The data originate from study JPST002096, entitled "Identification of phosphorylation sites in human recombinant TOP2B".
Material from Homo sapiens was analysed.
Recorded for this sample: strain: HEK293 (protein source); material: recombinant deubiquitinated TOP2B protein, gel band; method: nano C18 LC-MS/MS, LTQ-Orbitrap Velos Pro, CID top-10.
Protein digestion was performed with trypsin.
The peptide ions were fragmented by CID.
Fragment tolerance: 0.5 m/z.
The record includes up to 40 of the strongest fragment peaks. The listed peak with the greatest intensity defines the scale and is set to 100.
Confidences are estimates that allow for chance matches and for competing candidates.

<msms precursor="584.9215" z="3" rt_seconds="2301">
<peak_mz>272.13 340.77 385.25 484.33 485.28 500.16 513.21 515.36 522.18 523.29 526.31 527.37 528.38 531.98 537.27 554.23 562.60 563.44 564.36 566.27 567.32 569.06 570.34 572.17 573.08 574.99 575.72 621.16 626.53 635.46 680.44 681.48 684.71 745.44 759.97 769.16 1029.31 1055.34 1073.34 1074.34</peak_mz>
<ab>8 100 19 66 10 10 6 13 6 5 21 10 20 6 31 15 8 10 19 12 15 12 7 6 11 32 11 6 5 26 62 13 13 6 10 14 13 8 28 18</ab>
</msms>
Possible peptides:
- SESDLEETEPVVIPR with an iron(III) ion in place of three protons (+52.911 Da) (unlocalised) - weak
Neutral mass: 1751.743 Da
Peaks accounted for:
- y2, 272.13
- y6++, 340.77
- y3, 385.25
- y4, 484.33
- y4 isotope, 485.28
- b9-H2O++, 528.38
- b9++, 537.27
- y5-NH3, 566.27
- b11++, 635.46
- y6, 680.44
- y6 isotope, 681.48
- b12++, 684.71
- y13-H2O++, 759.97
- y13++, 769.16
- b9-H2O, 1055.34
- b9, 1073.34
- b9 isotope, 1074.34